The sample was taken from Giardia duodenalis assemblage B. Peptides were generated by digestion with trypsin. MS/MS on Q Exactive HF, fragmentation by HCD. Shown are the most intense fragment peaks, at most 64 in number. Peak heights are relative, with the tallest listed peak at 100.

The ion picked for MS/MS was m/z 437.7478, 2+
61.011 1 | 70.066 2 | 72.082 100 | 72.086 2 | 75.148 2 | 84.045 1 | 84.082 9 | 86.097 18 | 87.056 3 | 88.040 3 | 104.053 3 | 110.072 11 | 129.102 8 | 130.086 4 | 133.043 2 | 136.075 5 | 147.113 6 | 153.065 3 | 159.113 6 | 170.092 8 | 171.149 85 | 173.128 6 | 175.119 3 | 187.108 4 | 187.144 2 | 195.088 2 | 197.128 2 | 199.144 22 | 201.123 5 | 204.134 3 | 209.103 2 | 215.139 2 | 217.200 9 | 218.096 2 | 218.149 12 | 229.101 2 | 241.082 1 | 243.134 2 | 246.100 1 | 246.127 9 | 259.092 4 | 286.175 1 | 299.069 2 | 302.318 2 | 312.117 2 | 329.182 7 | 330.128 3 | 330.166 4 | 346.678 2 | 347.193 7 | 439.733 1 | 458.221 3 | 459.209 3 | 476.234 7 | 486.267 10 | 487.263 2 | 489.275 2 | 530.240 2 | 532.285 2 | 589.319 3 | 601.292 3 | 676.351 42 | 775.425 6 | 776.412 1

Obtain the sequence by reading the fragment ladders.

The precursor, m/z 437.7478 with charge state 2+, has neutral mass 873.481 Da.

The y ladder begins at 19.018 (water plus a proton) and is read from the C-terminus:
y1 147.113: +128.095 = K
y2 218.149: +71.036 = A
y3 347.193: +129.044 = E
y4 476.234: +129.041 = E
y5 589.319: +113.085 = L/I
y6 676.351: +87.032 = S
y7 775.425: +99.074 = V
Last y ion to MH+: 99.06 = V

Beginning at a proton (1.007), read the b ions from the N-terminus:
b2 199.144: +198.137 = a gap consistent with V + V
b3 286.175: +87.031 = S

Answer: the peptide is VVSLEEAK, with calculated mass 873.481 Da. Telling L from I takes more than these masses.

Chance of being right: 99%
Fragment annotation:
- immonium V, 72.082
- immonium E-H2O, 84.045
- immonium K-NH3, 84.082
- immonium L/I, 86.097
- y_1-H2O, 129.102
- y_1-NH3, 130.086
- y_1, 147.113
- VS-CO internal, 159.113
- a_2, 171.149
- VS internal, 187.108
- b_2, 199.144
- y_2-NH3, 201.123
- LE-CO internal, 215.139
- y_2, 218.149
- EE-H2O internal, 241.082
- LE internal, 243.134
- EE internal, 259.092
- b_3, 286.175
- EEA-H2O internal, 312.117
- y_3-H2O, 329.182
- EEA internal, 330.128
- y_3-NH3, 330.166
- y_3, 347.193
- y_4-H2O, 458.221
- y_4-NH3, 459.209
- y_4, 476.234
- y_5, 589.319
- y_6, 676.351
- y_7, 775.425